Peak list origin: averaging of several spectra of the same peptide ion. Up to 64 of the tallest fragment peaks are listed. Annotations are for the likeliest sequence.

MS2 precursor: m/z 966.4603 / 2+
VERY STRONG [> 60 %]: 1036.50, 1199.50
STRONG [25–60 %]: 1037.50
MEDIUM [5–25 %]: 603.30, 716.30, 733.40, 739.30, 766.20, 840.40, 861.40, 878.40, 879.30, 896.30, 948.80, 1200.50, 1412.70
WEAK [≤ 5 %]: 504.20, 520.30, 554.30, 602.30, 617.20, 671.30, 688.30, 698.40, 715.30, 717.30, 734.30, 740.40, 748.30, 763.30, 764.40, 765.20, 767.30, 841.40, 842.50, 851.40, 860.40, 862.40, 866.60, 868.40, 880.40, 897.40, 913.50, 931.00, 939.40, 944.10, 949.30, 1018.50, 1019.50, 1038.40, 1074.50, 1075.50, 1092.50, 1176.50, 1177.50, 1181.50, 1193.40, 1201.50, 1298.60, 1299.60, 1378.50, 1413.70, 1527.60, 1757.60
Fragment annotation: y9 (1036.50), y10 (1199.50), y9 isotope (1037.50), y10 isotope (1200.50), b8 (896.30), b8-NH3 (879.30), y7 (840.40), b7-NH3 (716.30), y6 (739.30), b8-H2O (878.40), y12 (1412.70), b7 (733.40), b7-H2O (715.30), b8 isotope (897.40), y11 (1298.60), b6-NH3 (617.20), b8-NH3 isotope (880.40), b10 (1092.50), y4 (554.30), y7 isotope (841.40), y12 isotope (1413.70), b7-NH3 isotope (717.30), b10-NH3 (1075.50), y13 (1527.60), y9-H2O (1018.50), y11 isotope (1299.60), y15++ (866.60), b5 (520.30), y8 (939.40), b7 isotope (734.30), y10-H2O (1181.50), y6 isotope (740.40), b10-H2O (1074.50), b11-NH3 (1176.50)
Sequences that fit:
  LSGFDNVYPVTGQTYDR (99%)
Mods: none
Formula: C86H126N22O29
Species: Schizosaccharomyces pombe

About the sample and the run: organism=Schizosaccharomyces pombe. The method of fragmentation was CID. Fragment masses are of low resolution, good to about 0.5 m/z.